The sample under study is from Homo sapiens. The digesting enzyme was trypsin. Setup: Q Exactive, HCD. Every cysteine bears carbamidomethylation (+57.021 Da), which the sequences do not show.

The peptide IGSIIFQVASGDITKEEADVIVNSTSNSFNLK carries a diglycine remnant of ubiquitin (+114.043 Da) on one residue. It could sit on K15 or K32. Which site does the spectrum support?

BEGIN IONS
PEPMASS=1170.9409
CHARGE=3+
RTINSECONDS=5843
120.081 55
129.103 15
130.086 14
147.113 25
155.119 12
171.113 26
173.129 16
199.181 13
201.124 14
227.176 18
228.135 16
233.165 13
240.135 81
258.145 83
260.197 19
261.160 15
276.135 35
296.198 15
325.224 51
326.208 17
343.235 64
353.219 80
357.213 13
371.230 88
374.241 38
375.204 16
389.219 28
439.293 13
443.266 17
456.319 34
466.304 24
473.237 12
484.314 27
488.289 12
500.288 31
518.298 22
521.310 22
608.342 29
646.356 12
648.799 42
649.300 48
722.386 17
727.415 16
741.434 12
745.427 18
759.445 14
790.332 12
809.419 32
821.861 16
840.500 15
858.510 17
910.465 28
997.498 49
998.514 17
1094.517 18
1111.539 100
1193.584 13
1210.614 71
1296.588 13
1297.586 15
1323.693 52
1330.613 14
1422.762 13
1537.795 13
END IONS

y7 at 809.419, y9 at 997.498 and y12 at 1323.693 can be explained by K15 but not by K32. It is on K15, making the peptide IGSIIFQVASGDITK(+114.04)EEADVIVNSTSNSFNLK.

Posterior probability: 99%
Fragment annotation:
  147.113 y1
  260.197 y2
  374.241 y3
  521.310 y4
  261.160 y4 2+
  608.342 y5
  722.386 y6
  809.419 y7
  910.465 y8
  997.498 y9
  1111.539 y10
  1210.614 y11
  1323.693 y12
  1422.762 y13
  1537.795 y14
  171.113 b2
  258.145 b3
  371.230 b4
  484.314 b5
  759.445 b7
  858.510 b8
  129.103 y1-H2O
  130.086 y1-NH3
  357.213 y3-NH3
  1094.517 y10-NH3
  1193.584 y11-NH3
  240.135 b3-H2O
  353.219 b4-H2O
  466.304 b5-H2O
  741.434 b7-H2O
  840.500 b8-H2O
  343.235 a4
  456.319 a5
  173.129 int SI-CO
  199.181 int II-CO
  201.124 int SI
  227.176 int II
  228.135 int QV
  276.135 int FQ
  375.204 int FQV
  389.219 int IFQ
  473.237 int TK(+114.04)E
  488.289 int IFQV
  120.081 imm(F)